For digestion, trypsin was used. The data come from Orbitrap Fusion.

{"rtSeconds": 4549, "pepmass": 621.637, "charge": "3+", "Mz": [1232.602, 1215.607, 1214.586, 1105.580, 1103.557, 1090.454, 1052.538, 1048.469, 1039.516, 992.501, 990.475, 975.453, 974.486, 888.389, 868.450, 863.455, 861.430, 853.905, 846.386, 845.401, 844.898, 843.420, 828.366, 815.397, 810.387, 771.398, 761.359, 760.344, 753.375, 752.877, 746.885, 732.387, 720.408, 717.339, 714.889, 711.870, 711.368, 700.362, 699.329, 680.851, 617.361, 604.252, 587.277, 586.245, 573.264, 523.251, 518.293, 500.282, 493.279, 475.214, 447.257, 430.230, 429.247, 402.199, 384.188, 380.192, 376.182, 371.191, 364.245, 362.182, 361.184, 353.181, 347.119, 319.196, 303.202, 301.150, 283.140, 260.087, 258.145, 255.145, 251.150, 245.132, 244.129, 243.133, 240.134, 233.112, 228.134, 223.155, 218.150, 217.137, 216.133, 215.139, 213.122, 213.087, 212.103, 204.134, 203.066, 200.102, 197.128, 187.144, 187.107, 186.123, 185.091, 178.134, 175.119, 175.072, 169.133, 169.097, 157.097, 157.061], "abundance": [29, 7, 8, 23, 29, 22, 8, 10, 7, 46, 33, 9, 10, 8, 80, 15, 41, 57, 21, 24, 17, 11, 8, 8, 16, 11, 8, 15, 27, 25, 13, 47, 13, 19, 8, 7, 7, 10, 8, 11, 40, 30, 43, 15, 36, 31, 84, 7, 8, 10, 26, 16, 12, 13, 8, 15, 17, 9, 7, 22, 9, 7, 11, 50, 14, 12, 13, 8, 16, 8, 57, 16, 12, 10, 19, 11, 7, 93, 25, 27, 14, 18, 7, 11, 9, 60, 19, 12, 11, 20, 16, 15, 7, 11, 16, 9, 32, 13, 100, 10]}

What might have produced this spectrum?
GVSDGSKELEEDVAQTAK
ID confidence: 99%

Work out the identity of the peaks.
218.150 y2; 319.196 y3; 447.257 y4; 518.293 y5; 617.361 y6; 732.387 y7; 861.430 y8; 990.475 y9; 1103.557 y10; 1232.602 y11; 680.851 y12++; 752.877 y14++; 810.387 y15++; 853.905 y16++; 157.097 b2; 244.129 b3; 760.344 b8; 429.247 y4-H2O; 430.230 y4-NH3; 500.282 y5-H2O; 843.420 y8-H2O; 1214.586 y11-H2O; 844.898 y16-H2O++; 845.401 y16-NH3++; 216.133 a3; 260.087 internal-SDG; 283.140 internal-AQT-H2O; 301.150 internal-AQT; 347.119 internal-SDGS; 402.199 internal-GSKE; 753.375 y14++ iso1

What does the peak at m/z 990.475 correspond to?
The peak at m/z 990.475 is the ion y9, which here means the last 9 residues (EEDVAQTAK), charge 1+.

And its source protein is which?
Sec-independent protein translocase protein TatA (tatA, Q5LQ13, Ruegeria pomeroyi), residues 43 to 60.

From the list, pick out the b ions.
b2, b3 and b8.

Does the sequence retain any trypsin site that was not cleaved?
1, after K7.